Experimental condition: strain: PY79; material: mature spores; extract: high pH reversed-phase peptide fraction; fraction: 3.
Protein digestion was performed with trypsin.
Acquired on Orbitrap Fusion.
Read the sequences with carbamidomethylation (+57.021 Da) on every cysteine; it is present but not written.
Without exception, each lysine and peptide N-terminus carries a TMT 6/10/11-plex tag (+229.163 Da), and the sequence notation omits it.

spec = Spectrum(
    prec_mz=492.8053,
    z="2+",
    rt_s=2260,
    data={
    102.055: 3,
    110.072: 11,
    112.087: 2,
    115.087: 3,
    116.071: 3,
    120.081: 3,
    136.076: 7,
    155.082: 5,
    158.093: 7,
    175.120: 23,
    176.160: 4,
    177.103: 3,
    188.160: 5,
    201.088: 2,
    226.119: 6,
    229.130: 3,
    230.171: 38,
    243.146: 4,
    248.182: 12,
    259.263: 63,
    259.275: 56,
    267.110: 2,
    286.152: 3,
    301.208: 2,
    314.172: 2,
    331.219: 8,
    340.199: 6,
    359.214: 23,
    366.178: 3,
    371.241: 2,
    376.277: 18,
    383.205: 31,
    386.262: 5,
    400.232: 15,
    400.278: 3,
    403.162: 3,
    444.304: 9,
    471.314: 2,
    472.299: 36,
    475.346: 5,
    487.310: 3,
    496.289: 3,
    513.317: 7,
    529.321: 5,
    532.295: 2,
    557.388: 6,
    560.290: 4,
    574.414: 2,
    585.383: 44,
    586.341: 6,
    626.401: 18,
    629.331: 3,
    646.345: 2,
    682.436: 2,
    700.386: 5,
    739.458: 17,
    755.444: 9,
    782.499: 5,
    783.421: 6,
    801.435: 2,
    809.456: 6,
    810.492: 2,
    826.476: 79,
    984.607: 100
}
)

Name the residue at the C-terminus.
It is arginine (R).

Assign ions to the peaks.
175.120 y1, 400.232 y4, 513.317 y5, 626.401 y6, 359.214 b1, 472.299 b2, 585.383 b3, 682.436 b4, 739.458 b5, 810.492 b6, 158.093 y1-NH3, 229.130 y2-NH3, 286.152 y3-NH3, 383.205 y4-NH3, 496.289 y5-NH3, 331.219 a1, 444.304 a2, 557.388 a3, 782.499 a6, 984.607 p, 226.119 internal-PGA, 102.055 Imm-E, 112.087 Imm-R-NH3, 230.171 tag ion

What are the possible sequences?
1. EILPGAR (0.99)